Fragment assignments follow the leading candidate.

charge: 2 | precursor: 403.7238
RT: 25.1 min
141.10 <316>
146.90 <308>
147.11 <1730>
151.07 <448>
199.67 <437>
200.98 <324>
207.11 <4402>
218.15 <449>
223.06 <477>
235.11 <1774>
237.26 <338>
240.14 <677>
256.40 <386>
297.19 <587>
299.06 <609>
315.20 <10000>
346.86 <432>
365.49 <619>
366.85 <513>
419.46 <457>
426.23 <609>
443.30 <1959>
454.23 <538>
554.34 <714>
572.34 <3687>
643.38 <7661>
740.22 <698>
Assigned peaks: y1 +K (147.11), y2 +A (218.15), y3 +P (315.20), y4 +K (443.30), y5 +E (572.34), y6 +A (643.38), b2 +YA (235.11), y3-H2O (297.19), y5-H2O (554.34), a2 (207.11), int AEKP (426.23)
First choice: YAEKPAK
Assignment confidence: 99%
Modifications: none
Monoisotopic mass: 805.4334 Da
Mass error: -0.4 ppm
Intensity explained: 82%
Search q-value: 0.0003
Residues the ladder does not order: none

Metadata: The material is from Arabidopsis thaliana. Cleavage enzyme: trypsin.